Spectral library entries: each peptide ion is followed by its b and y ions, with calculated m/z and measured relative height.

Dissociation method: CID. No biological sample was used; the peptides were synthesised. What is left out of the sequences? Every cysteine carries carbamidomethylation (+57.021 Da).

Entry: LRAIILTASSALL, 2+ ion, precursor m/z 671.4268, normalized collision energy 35
245.186 9% "y(2)"
270.192 2% "b(2)"
316.223 2% "y(3)"
341.230 2% "b(3)"
403.255 3% "y(4)"
426.787 7% "b(8)²⁺"
454.314 7% "b(4)"
470.303 3% "b(9)²⁺"
490.287 7% "y(5)"
513.819 4% "b(10)²⁺"
549.338 100% "b(11)²⁺"
561.324 16% "y(6)"
567.398 12% "b(5)"
605.880 68% "b(12)²⁺"
614.885 4% "y(12)²⁺"
662.372 13% "y(7)"
680.482 15% "b(6)"
775.456 9% "y(8)"
781.529 13% "b(7)"
852.567 13% "b(8)"
888.540 4% "y(9)"
939.599 9% "b(9)"
1001.624 1% "y(10)"
1026.631 7% "b(10)"
1097.668 57% "b(11)"
1210.752 4% "b(12)"

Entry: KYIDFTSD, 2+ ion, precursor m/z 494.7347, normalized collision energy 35
221.077 61% "y(2)"
260.642 4% "b(4)²⁺"
292.166 7% "b(2)"
322.124 54% "y(3)"
384.700 5% "b(6)²⁺"
405.250 80% "b(3)"
428.216 5% "b(7)²⁺"
469.193 24% "y(4)"
520.277 33% "b(4)"
584.220 55% "y(5)"
667.345 82% "b(5)"
697.304 10% "y(6)"
768.393 100% "b(6)"
855.425 82% "b(7)"
860.367 2% "y(7)"

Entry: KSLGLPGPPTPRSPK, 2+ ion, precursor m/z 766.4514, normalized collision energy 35
244.166 2% "y(2)"
327.203 1% "b(7)²⁺"
329.218 3% "b(3)"
331.198 2% "y(3)"
386.240 3% "b(4)"
424.255 1% "b(9)²⁺"
440.256 2% "y(8)²⁺"
468.767 1% "y(9)²⁺"
499.324 24% "b(5)"
517.293 14% "y(10)²⁺"
523.306 2% "b(11)²⁺"
573.835 2% "y(11)²⁺"
584.352 7% "y(5)"
596.377 4% "b(6)"
601.356 6% "b(12)²⁺"
602.346 4% "y(12)²⁺"
644.872 5% "b(13)²⁺"
653.398 7% "b(7)"
658.888 9% "y(13)²⁺"
685.399 2% "y(6)"
693.399 14% "b(14)²⁺"
702.404 56% "y(14)²⁺"
750.451 3% "b(8)"
782.452 3% "y(7)"
879.505 13% "y(8)"
936.526 5% "y(9)"
948.551 8% "b(10)"
1033.579 100% "y(10)"
1045.604 1% "b(11)"
1146.663 1% "y(11)"
1201.705 4% "b(12)"
1203.684 7% "y(12)"
1288.737 8% "b(13)"
1316.769 2% "y(13)"
1385.790 3% "b(14)"
1403.801 2% "y(14)"

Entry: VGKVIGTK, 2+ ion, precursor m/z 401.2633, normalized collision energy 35
147.113 15% "y(1)"
157.097 6% "b(2)"
248.160 5% "y(2)"
249.176 2% "b(5)²⁺"
285.192 12% "b(3)"
305.182 31% "y(3)"
323.218 54% "y(6)²⁺"
328.211 3% "b(7)²⁺"
351.729 100% "y(7)²⁺"
384.261 41% "b(4)"
418.266 43% "y(4)"
497.345 22% "b(5)"
517.334 66% "y(5)"
554.366 4% "b(6)"
645.429 21% "y(6)"
655.414 17% "b(7)"
702.451 49% "y(7)"

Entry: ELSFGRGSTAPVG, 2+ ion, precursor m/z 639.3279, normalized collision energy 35
243.134 2% "b(2)"
272.160 61% "y(3)"
330.166 1% "b(3)"
343.198 12% "y(4)"
444.245 3% "y(5)"
468.233 3% "b(9)²⁺"
474.749 3% "y(10)²⁺"
477.234 3% "b(4)"
503.751 6% "b(10)²⁺"
518.265 10% "y(11)²⁺"
531.277 3% "y(6)"
534.256 10% "b(5)"
552.278 28% "b(11)²⁺"
574.807 6% "y(12)²⁺"
588.299 24% "y(7)"
601.812 62% "b(12)²⁺"
690.357 3% "b(6)"
744.400 4% "y(8)"
747.378 2% "b(7)"
801.421 10% "y(9)"
834.410 10% "b(8)"
935.458 16% "b(9)"
948.490 7% "y(10)"
1006.495 100% "b(10)"
1035.522 12% "y(11)"

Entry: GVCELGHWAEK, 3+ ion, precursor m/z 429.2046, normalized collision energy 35
157.097 4% "b(2)"
317.128 2% "b(3)"
364.180 3% "y(6)²⁺"
377.171 12% "b(7)²⁺"
420.722 4% "y(7)²⁺"
485.243 6% "y(8)²⁺"
565.258 100% "y(9)²⁺"

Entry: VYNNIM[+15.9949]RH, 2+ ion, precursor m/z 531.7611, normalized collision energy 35
156.077 16% "y(1)"
263.139 21% "b(2)"
312.178 32% "y(2)"
377.182 16% "b(3)"
400.695 95% "y(6)²⁺"
454.226 5% "b(7)²⁺"
459.213 68% "y(3)"
482.227 100% "y(7)²⁺"
491.225 53% "b(4)"
572.297 21% "y(4)"
604.309 16% "b(5)"
686.340 37% "y(5)"
800.383 58% "y(6)"
907.445 58% "b(7)"

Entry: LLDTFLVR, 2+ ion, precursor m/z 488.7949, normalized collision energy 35
175.119 3% "y(1)"
227.175 26% "b(2)"
274.187 7% "y(2)"
342.202 9% "b(3)"
387.271 12% "y(3)"
432.253 2% "y(7)²⁺"
443.250 7% "b(4)"
534.340 10% "y(4)"
590.318 8% "b(5)"
635.388 14% "y(5)"
703.403 6% "b(6)"
750.414 100% "y(6)"
802.471 5% "b(7)"
863.499 5% "y(7)"